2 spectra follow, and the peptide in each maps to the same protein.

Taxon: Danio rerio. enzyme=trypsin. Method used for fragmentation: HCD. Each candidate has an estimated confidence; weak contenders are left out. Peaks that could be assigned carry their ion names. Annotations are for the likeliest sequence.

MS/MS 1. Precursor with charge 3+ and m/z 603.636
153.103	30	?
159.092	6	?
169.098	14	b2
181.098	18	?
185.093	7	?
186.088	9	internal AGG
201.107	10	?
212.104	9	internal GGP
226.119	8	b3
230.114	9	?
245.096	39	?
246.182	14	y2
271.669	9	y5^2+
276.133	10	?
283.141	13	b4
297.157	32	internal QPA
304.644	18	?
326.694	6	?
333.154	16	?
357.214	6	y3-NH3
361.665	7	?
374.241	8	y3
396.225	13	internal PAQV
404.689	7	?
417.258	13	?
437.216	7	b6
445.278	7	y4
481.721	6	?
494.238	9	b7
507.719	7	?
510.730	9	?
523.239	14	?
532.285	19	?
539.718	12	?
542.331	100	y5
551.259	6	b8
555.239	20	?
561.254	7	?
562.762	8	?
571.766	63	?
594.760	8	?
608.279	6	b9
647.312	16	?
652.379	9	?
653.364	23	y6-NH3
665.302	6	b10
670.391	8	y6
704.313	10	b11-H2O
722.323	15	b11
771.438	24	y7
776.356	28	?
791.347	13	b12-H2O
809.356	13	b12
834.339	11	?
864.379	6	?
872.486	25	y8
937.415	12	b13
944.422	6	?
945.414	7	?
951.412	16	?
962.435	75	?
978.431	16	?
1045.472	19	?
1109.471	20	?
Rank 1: PAGGPGGGGGGSQTTQPAQVK (prob. 0.99)

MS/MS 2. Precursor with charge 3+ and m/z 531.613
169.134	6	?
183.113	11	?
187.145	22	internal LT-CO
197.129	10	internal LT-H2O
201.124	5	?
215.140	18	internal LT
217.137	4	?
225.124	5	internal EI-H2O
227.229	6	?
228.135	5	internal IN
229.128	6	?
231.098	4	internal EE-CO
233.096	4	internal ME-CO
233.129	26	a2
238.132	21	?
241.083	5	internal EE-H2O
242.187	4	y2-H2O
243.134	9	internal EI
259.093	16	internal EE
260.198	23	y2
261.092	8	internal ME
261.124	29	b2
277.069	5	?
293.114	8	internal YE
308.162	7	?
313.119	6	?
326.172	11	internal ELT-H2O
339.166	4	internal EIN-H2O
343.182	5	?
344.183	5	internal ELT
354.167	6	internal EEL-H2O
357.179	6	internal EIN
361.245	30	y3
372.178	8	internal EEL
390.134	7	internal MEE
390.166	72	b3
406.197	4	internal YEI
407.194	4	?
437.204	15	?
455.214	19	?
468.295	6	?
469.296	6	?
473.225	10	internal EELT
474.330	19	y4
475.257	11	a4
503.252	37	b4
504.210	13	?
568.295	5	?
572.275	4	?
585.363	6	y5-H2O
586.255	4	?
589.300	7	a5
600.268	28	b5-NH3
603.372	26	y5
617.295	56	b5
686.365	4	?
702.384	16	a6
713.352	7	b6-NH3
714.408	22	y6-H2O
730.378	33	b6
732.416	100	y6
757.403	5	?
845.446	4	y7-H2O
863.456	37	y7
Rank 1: PYEINLMEELTLK (prob. 0.99)

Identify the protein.
Probable ATP-dependent RNA helicase DDX6 (ddx6, A0AC58HUN9).

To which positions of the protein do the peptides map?
PAGGPGGGGGGSQTTQPAQVK (27-47), PYEINLMEELTLK (296-308).

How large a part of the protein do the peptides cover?
They cover 34 of 484 residues (7%).